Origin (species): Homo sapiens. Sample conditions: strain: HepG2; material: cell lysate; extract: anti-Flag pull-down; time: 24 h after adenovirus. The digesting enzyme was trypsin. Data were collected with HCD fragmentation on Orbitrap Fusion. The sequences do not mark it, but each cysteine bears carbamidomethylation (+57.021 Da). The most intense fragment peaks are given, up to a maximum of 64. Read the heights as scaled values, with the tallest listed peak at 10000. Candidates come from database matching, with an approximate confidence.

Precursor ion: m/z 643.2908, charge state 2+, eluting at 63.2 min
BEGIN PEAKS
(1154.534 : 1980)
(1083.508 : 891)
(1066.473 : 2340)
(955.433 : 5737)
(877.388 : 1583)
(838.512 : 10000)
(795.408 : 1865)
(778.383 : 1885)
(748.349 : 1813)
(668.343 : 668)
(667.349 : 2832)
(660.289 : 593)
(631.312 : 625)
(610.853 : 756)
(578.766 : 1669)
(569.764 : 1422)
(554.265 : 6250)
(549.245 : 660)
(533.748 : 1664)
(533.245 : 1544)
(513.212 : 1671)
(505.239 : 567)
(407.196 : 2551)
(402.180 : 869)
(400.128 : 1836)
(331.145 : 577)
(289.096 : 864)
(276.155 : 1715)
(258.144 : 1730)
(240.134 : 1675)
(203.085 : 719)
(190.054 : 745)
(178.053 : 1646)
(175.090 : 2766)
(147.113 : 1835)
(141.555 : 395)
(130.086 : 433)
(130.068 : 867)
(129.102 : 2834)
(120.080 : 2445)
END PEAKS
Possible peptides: {"MAQCQIFMEK": 0.99}
Formula: C54H88N14O16S3 | Mass error: +0.4 ppm | Cleavages seen: 9 of 9 | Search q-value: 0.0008 | Precursor neutral mass: 1284.567 Da | Order not shown by the fragments: none
Annotation:
147.113  y1
276.155  y2
407.196  y3
554.265  y4
667.349  y5
795.408  y6
955.433  y7
1154.534  y9
203.085  b2
331.145  b3
129.102  y1-H2O
130.086  y1-NH3
258.144  y2-H2O
778.383  y6-NH3
1066.473  y8-NH3
533.245  y8-H2O++
175.090  a2
289.096  int QC
402.180  int CQI
549.245  int CQIF
120.080  Imm-F
533.748  y8-H2O++ isotope